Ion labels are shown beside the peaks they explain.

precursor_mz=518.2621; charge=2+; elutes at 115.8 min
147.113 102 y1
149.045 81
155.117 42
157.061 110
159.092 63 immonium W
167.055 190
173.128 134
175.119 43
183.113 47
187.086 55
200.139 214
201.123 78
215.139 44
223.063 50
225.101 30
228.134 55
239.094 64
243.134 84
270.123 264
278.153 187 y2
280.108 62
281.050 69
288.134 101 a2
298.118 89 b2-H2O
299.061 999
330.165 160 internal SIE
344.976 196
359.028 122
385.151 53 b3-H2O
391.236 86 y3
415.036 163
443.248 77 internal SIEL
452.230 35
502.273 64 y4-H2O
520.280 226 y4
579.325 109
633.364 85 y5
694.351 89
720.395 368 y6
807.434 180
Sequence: EWSIELMK 99%
Molecular formula: C47H74N10O14S; Calculated mass: 1034.5107 Da; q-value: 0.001; Source protein: Arginine--tRNA ligase (argS, Q6MLI2); Species: Bdellovibrio bacteriovorus; Neutral mass: 1034.510 Da; Order not shown by the fragments: E1-W2

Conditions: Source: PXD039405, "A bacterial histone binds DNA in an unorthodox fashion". Digestion of the proteins employed trypsin. Fragmentation: HCD.